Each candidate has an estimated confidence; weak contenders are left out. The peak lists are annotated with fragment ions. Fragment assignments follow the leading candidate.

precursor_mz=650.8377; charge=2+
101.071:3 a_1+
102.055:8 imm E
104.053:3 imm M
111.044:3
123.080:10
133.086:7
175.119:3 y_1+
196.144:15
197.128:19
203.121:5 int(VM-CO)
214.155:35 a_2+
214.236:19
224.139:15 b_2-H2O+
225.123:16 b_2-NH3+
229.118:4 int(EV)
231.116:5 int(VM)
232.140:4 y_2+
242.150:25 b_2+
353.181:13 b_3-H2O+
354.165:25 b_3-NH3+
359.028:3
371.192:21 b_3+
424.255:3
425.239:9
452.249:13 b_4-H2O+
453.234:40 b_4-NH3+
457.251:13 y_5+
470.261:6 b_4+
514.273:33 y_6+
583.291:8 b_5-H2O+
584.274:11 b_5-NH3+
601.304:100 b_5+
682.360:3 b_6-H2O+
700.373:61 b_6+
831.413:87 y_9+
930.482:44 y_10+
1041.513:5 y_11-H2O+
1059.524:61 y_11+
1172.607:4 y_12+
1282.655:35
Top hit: QLEVMVSGPGAGR (prob. 99%)
PTMs: none | Calculated monoisotopic mass: 1299.6605 Da | Mass error: +0.3 ppm | Bond coverage: 10 of 12 | Observed mass: 1299.661 Da | Order taken from the database: P9-A11

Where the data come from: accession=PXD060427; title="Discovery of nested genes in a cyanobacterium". The sample originates from Synechocystis sp. PCC 6803. Conditions of this sample: strain: PCC 6803 wild type; material: cells; genotype: wild type carrying rhamnose-inducible FLAG-tagged protein plasmid; medium: CD medium, high-density cultivation; time: 24 h after rhamnose induction; extract: anti-FLAG co-immunoprecipitation eluate. The enzyme used for digestion was trypsin. Spectrometer: Q Exactive HF. Fragment peaks have been charge-reduced to 1+ wherever their charge could be determined.